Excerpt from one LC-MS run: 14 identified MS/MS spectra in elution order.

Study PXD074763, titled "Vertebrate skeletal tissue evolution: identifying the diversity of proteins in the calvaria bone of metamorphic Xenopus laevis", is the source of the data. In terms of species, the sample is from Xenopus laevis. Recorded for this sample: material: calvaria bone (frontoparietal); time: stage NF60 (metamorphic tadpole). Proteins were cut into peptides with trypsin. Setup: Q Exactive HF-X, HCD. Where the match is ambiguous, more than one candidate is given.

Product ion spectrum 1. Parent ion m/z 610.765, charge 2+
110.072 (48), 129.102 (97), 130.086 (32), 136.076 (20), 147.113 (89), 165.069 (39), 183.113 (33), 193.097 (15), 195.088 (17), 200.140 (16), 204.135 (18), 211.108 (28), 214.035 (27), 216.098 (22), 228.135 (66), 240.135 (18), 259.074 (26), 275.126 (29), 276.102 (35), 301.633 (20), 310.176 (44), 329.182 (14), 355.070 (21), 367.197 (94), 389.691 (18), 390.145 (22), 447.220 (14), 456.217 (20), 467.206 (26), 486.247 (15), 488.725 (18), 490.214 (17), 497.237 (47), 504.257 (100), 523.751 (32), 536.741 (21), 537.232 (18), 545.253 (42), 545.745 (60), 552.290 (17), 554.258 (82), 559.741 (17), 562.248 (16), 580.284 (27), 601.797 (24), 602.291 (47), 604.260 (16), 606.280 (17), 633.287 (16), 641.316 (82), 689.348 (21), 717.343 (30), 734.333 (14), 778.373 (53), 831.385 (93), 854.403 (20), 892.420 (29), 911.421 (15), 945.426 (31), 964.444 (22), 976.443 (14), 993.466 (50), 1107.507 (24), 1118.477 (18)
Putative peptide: M(ox)QNPTADQDGK [99%]
Intensity explained: 24%
Protein: Matrix metalloproteinase-18-like (LOC108699276, A0A1L8FB35)
Order not shown by the fragments: M1-Q2, Q8-D9
Peak identities: y1 147.113 | y2 204.135 | y4 447.220 | y5 562.248 | y6 633.287 | y7 734.333 | y8 831.385 | y9 945.426 | b2 276.102 | b3 390.145 | y1-H2O 129.102 | y1-NH3 130.086 | b2-NH3 259.074

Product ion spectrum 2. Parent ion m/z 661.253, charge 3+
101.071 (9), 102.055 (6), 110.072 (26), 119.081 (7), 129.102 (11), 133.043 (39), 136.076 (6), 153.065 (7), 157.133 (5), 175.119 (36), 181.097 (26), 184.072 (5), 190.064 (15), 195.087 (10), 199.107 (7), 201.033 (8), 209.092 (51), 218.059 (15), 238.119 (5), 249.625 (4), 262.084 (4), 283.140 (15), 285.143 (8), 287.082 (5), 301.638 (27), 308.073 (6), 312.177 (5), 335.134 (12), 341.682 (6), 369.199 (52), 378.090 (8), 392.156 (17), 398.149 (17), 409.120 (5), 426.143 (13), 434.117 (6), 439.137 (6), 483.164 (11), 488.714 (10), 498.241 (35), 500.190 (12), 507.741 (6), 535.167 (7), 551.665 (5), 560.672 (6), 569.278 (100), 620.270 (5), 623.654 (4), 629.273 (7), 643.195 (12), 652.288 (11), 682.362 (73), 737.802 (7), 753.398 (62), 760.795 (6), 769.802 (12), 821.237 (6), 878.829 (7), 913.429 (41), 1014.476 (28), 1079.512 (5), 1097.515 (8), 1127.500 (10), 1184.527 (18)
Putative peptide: EPGC(cam)GC(cam)C(cam)M(ox)TC(cam)ALAEGHR [99%]
Intensity explained: 71%
Order not shown by the fragments: E1-C4, G5-C7
Peak identities: y1 175.119 | y2 312.177 | y3 369.199 | y4 498.241 | y4^2 249.625 | y5 569.278 | y5^2 285.143 | y6 682.362 | y6^2 341.682 | y7 753.398 | y8 913.429 | y9 1014.476 | y9^2 507.741 | y13^2 769.802 | b7 821.237 | y10-CH4SO 1097.515 | y13-CH4SO^2 737.802 | y13-H2O^2 760.795 | b2-H2O 209.092 | b4-H2O 426.143 | b5-H2O 483.164 | b6-H2O 643.195 | a1 102.055 | a2 199.107 | internal GC(cam)-CO 190.064 | internal GH 195.087 | internal GC(cam) 218.059 | internal TC(cam) 262.084 | internal C(cam)M(ox) 308.073 | internal C(cam)GC(cam) 378.090 | internal C(cam)M(ox)T 409.120 | imm H 110.072 | imm C(cam) 133.043

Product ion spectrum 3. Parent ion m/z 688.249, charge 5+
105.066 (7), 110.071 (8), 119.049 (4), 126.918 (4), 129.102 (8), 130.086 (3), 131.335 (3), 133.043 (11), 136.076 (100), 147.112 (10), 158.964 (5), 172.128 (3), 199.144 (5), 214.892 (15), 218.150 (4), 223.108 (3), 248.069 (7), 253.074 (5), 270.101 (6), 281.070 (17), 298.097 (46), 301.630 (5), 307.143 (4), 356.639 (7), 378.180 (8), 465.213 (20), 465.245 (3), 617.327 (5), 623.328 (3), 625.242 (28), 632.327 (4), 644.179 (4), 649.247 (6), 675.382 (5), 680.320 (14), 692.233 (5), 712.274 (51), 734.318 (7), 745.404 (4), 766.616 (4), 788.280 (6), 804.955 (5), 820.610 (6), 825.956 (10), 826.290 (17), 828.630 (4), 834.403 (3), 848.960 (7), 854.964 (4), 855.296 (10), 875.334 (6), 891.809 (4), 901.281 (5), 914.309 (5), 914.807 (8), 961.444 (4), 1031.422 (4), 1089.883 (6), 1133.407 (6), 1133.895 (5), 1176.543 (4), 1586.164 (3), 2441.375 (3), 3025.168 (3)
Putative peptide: C(cam)HPDM(ox)EDGC(cam)QHFC(cam)HPSYGEDSYSC(cam)SC(cam)AK [90%]
Intensity explained: 65%
Protein: Vitamin K-dependent protein Z (proz.L, A0A1L8HH14)
Order not shown by the fragments: C1-H2, P3-D7, G8-H11, F12-H14, P15-D20
Peak identities: y1 147.112 | y2 218.150 | y3 378.180 | y4 465.213 | y5 625.242 | y6 712.274 | y6^2 356.639 | y7 875.334 | b2 298.097 | b7 901.281 | b11^2 692.233 | b14^2 914.309 | b20^3 825.956 | b21^3 854.964 | y1-H2O 129.102 | y1-NH3 130.086 | a1 133.043 | a2 270.101 | internal SC(cam) 248.069 | internal PSYGED 649.247 | imm H 110.071 | imm Y 136.076 | b20^3 iso1 826.290 | b21^3 iso1 855.296 | b14^2 iso1 914.807

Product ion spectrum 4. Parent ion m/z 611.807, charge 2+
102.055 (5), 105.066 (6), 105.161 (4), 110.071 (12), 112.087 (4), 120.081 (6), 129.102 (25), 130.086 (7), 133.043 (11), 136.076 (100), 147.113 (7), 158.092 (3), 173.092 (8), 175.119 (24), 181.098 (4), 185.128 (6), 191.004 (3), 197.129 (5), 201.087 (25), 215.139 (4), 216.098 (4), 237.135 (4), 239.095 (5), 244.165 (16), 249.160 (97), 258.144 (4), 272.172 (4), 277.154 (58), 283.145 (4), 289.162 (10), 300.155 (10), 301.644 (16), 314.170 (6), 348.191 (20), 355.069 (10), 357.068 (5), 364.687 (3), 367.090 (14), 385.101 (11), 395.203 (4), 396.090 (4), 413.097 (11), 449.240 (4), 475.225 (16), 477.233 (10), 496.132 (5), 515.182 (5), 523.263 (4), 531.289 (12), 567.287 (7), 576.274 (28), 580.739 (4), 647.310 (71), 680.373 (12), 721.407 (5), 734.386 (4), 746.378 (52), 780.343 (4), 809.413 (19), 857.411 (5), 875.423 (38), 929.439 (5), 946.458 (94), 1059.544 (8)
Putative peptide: YLAEVATGENR [99%]
Intensity explained: 71%
Protein: Tyrosine 3-monooxygenase/tryptophan 5-monooxygenase activation protein theta S homeolog (ywhaq.S, Q7ZXH6)
Order not shown by the fragments: G8-E9
Peak identities: y1 175.119 | y2 289.162 | y4 475.225 | y5 576.274 | y6 647.310 | y7 746.378 | y8 875.423 | y9 946.458 | y10 1059.544 | b2 277.154 | b3 348.191 | b4 477.233 | y1-NH3 158.092 | y7-H2O^2 364.687 | y8-H2O 857.411 | y9-NH3 929.439 | a2 249.160 | a4 449.240 | internal AT 173.092 | internal LA 185.128 | internal AE 201.087 | internal AEV 300.155 | internal LAE 314.170 | imm E 102.055 | imm R-NH3 112.087 | imm Y 136.076

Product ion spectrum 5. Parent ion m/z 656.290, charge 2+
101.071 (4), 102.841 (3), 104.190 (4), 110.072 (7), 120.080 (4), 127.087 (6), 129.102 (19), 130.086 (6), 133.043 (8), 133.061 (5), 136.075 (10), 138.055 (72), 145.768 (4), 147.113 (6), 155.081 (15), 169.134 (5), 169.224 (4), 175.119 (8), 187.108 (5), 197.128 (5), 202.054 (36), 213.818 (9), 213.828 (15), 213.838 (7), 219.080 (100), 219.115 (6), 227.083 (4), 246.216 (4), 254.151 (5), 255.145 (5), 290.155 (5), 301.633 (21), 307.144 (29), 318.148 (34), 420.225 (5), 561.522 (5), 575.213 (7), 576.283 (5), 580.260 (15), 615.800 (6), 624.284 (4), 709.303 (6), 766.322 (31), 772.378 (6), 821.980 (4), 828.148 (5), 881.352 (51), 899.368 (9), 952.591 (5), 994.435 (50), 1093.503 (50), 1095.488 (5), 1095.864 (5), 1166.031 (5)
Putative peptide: AM(ox)VIDGEC(cam)IC(cam)K [99%]
Intensity explained: 57%
Order not shown by the fragments: A1-M2
Peak identities: y1 147.113 | y2 307.144 | y3 420.225 | y4 580.260 | y5 709.303 | y6 766.322 | y7 881.352 | y8 994.435 | y9 1093.503 | b2 219.080 | b3 318.148 | y1-H2O 129.102 | y1-NH3 130.086 | b2-CH4SO 155.081 | b3-CH4SO 254.151 | a3 290.155 | imm C(cam) 133.043

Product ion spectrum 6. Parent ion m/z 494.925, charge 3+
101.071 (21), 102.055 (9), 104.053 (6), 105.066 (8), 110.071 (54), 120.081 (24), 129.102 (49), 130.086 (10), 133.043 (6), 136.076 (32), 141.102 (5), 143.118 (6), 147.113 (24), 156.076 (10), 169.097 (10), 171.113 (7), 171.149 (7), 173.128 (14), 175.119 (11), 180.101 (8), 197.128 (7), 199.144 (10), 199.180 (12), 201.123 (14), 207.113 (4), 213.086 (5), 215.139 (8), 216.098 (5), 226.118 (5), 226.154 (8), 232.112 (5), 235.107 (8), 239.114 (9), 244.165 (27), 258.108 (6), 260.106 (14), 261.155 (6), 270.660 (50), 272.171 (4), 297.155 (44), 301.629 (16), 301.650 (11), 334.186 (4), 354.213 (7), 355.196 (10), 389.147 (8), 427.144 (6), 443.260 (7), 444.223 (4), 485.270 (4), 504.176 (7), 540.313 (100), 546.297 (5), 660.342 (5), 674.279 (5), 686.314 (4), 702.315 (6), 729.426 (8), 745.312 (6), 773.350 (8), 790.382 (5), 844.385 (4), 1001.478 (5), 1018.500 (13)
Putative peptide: VVMQEDAAVPAQPK [99%]
Intensity explained: 52%
Protein: Hepatocyte growth factor activator (hgfac.L, A0A974DXW0)
Order not shown by the fragments: M3-D6, A11-Q12
Peak identities: y1 147.113 | y2 244.165 | y4 443.260 | y5 540.313 | y5^2 270.660 | b2 199.144 | b6 702.315 | b7 773.350 | b8 844.385 | y1-H2O 129.102 | y1-NH3 130.086 | y2-H2O 226.154 | y3-H2O 354.213 | y3-NH3 355.196 | a2 171.149 | internal DAA 258.108 | internal PAQ 297.155 | internal MQE 389.147 | internal MQED 504.176 | imm Q 101.071 | imm E 102.055 | imm M 104.053

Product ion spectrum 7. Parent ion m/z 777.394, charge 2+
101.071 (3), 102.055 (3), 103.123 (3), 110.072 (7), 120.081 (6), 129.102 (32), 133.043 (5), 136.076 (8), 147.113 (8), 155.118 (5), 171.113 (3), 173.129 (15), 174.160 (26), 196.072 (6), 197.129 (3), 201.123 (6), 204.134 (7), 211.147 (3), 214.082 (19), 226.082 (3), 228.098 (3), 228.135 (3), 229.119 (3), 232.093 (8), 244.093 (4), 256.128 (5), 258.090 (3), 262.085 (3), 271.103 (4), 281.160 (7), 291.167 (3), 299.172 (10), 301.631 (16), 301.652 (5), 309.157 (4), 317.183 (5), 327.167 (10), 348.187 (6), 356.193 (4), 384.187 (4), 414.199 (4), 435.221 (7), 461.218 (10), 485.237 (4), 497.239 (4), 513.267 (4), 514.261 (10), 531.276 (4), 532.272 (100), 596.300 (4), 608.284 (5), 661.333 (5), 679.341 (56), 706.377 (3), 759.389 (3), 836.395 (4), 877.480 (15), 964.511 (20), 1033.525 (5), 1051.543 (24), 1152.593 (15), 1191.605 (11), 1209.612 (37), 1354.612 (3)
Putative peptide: GSSIGTSSVVFPSGSGK [99%]
Intensity explained: 69%
Order not shown by the fragments: G1-S3
Peak identities: y1 147.113 | y2 204.134 | y3 291.167 | y4 348.187 | y5 435.221 | y6 532.272 | y7 679.341 | y9 877.480 | y10 964.511 | y11 1051.543 | y12 1152.593 | y13 1209.612 | b3 232.093 | y1-H2O 129.102 | y6-H2O 514.261 | y7-H2O 661.333 | y11-H2O 1033.525 | y13-H2O 1191.605 | y13-H2O^2 596.300 | b3-H2O 214.082 | b4-H2O 327.167 | b5-H2O 384.187 | b6-H2O 485.237 | internal IG 171.113 | internal SI-CO 173.129 | internal SI 201.123 | imm F 120.081

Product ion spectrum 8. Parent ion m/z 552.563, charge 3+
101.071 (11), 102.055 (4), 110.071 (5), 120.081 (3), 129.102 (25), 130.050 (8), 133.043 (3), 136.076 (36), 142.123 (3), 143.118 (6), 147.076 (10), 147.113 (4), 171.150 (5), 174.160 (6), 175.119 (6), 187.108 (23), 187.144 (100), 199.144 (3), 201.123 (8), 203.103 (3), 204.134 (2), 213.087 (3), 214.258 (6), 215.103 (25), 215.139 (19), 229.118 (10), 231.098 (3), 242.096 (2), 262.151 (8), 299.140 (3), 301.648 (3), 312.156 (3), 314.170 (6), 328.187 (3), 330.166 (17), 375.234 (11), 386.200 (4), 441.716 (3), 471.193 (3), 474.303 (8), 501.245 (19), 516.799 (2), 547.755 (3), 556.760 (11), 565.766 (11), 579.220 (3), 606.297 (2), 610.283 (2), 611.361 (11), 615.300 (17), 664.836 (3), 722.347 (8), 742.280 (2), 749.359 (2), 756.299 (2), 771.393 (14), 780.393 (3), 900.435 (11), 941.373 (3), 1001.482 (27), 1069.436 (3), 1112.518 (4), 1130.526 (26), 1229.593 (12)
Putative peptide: YYDHYAQQYNYQ [90%]
Intensity explained: 14%
Order not shown by the fragments: Y1-H4, A6-Q7, Y9-Y11
Peak identities: y1 147.076 | b4 579.220 | b5 742.280 | b7 941.373 | b7^2 471.193 | b8 1069.436 | y1-NH3 130.050 | a2 299.140 | imm Q 101.071 | imm H 110.071 | imm Y 136.076

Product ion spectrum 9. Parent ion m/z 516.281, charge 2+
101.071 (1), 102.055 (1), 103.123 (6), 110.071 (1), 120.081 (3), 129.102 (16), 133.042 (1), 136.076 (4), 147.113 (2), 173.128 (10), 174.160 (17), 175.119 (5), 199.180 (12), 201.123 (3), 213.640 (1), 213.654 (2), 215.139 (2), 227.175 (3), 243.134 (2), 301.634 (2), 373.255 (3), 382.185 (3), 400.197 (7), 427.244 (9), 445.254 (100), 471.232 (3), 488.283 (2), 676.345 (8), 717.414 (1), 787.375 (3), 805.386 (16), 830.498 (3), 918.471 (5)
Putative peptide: ILEGMDVVR [99%]
Intensity explained: 23%
Protein: Peptidyl-prolyl cis-trans isomerase (ppib.S, Q5XGR3)
Order not shown by the fragments: G4-M5
Peak identities: y1 175.119 | y3 373.255 | y4 488.283 | y6 676.345 | y7 805.386 | y8 918.471 | b2 227.175 | y7-H2O 787.375 | a2 199.180 | imm E 102.055

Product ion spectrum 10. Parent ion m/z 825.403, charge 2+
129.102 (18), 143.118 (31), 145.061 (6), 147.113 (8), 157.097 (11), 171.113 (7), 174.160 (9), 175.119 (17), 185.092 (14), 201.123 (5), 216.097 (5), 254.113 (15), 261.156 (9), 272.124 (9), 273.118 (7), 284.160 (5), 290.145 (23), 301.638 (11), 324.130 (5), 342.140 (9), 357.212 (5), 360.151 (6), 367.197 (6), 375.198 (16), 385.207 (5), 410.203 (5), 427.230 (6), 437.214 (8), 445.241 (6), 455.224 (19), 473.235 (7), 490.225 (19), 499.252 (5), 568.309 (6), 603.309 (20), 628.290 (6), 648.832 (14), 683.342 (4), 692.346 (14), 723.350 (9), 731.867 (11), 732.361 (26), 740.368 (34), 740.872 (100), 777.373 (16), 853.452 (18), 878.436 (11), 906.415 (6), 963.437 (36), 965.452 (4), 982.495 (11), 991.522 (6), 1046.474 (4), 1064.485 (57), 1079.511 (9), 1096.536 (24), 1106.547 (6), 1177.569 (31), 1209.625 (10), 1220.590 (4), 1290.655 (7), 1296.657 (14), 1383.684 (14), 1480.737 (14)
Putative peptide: SGAGSLLTGEGTTLDDR [99%]
Intensity explained: 30%
Order not shown by the fragments: S1-G2, G11-D15
Peak identities: y1 175.119 | y2 290.145 | y7 777.373 | y8 906.415 | y9 963.437 | y10 1064.485 | y11 1177.569 | y12 1290.655 | b2 145.061 | b3 216.097 | b4 273.118 | b5 360.151 | b6 473.235 | y10-H2O 1046.474 | b5-H2O 342.140 | b6-H2O 455.224 | b7-H2O 568.309 | a6 445.241
Likely interfering peptide: GLPSSLNELHLDNNK (2+, m/z 825.93): y1 147.113 | b2 171.113 | y2 261.156 | y3 375.198 | y4 490.225 | y5 603.309 | y6 740.368 | y7 853.452 | y8 982.495 | y9 1096.536 | y10 1209.625 | y11 1296.657 | y12 1383.684 | y13 1480.737

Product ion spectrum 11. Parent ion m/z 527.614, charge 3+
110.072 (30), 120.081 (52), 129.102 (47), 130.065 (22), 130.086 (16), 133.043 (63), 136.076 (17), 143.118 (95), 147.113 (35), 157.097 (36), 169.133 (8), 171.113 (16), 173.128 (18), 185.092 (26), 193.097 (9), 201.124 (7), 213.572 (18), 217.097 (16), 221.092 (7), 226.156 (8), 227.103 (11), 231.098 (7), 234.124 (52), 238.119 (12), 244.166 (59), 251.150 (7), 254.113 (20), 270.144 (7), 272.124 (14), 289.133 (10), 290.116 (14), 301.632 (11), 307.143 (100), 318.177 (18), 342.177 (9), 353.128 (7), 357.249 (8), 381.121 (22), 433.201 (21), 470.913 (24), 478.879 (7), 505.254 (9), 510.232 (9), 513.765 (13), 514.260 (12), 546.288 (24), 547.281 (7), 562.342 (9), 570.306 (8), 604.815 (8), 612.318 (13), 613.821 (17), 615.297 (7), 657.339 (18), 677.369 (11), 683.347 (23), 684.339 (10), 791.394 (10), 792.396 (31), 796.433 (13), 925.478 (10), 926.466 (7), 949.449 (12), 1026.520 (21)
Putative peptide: GLPSSLTELHLDGNK [99%]
Intensity explained: 40%
Order not shown by the fragments: G1-L2, G13-N14
Peak identities: y1 147.113 | y3 318.177 | y4 433.201 | y5 546.288 | y6 683.347 | y6^2 342.177 | y7 796.433 | y8 925.478 | y9 1026.520 | y9^2 513.765 | y10^2 570.306 | y11^2 613.821 | y12^2 657.339 | y13^3 470.913 | b2 171.113 | y1-H2O 129.102 | y1-NH3 130.086 | y9-NH3^2 505.254 | y11-H2O^2 604.815 | a2 143.118 | internal PSS-H2O 254.113 | internal PSS 272.124 | internal PSSLTE 615.297 | imm H 110.072

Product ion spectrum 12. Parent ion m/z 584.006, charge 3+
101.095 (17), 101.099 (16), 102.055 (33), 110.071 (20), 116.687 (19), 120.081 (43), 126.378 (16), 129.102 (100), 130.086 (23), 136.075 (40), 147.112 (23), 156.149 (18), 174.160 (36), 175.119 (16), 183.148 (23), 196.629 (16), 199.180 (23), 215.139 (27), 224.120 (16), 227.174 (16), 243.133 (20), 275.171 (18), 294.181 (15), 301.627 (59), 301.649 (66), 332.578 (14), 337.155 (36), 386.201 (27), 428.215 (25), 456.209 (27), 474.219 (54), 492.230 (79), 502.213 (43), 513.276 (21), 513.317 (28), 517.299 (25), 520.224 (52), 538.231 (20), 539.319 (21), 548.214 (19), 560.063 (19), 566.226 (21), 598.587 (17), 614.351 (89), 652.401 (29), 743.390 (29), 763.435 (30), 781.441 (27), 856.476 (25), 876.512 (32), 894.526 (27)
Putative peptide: EIKPALELLEPIEQK [99%]
Intensity explained: 39%
Order not shown by the fragments: E1-I2, K3-A5, I12-E13
Peak identities: y1 147.112 | y2 275.171 | y4 517.299 | y5 614.351 | y6 743.390 | y7 856.476 | b2 243.133 | b5 539.319 | b6 652.401 | b7 781.441 | b8 894.526 | y1-H2O 129.102 | y1-NH3 130.086 | y3-H2O 386.201 | b7-H2O 763.435 | b8-H2O 876.512 | a1 102.055 | a2 215.139

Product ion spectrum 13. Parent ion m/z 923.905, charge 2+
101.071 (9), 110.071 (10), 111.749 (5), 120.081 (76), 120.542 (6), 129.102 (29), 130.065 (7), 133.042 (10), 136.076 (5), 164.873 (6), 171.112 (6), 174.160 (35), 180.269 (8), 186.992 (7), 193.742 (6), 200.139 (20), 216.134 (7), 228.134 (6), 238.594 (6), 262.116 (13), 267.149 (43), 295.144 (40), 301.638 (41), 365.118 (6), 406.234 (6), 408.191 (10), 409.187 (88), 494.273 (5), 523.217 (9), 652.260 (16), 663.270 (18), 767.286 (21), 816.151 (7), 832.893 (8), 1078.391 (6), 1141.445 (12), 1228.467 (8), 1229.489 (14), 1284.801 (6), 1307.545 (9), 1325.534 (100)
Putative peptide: FFNLPSC(cam)TLDEDC(cam)TK [99%]
Intensity explained: 68%
Protein: Uncharacterized protein (XELAEV_18036815mg, A0A974H9T8)
Order not shown by the fragments: P5-S6, C7-L9, C13-K15
Peak identities: y3 408.191 | y4 523.217 | y5 652.260 | y6 767.286 | y9 1141.445 | y11 1325.534 | y11^2 663.270 | b2 295.144 | b3 409.187 | y1-H2O 129.102 | a2 267.149 | internal NL-CO 200.139 | internal NL 228.134 | internal FN 262.116 | imm F 120.081 | imm C(cam) 133.042

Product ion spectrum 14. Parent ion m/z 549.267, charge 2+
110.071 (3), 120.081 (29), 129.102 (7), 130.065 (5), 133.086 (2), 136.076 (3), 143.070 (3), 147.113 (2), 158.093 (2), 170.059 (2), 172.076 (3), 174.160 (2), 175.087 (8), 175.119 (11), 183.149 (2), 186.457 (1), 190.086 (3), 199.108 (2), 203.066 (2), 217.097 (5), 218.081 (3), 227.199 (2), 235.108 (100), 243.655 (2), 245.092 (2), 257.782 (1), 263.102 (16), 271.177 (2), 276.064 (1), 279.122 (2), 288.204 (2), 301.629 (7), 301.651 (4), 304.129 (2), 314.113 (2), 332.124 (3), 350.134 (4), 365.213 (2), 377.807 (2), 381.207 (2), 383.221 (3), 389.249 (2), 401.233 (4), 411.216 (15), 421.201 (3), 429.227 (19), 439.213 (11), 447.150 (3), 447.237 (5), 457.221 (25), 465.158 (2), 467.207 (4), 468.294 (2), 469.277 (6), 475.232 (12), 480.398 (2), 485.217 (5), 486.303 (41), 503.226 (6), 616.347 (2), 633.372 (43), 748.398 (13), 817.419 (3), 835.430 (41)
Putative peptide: DFSDFPTLR [99%]
Intensity explained: 64%
Order not shown by the fragments: D1-F2
Peak identities: y1 175.119 | y2 288.204 | y3 389.249 | y4 486.303 | y4^2 243.655 | y5 633.372 | y6 748.398 | y7 835.430 | b2 263.102 | b3 350.134 | b4 465.158 | y1-NH3 158.093 | y2-NH3 271.177 | y4-H2O 468.294 | y4-NH3 469.277 | y5-NH3 616.347 | y7-H2O 817.419 | b2-H2O 245.092 | b3-H2O 332.124 | b4-H2O 447.150 | a2 235.108 | internal PT 199.108 | internal SD 203.066 | imm F 120.081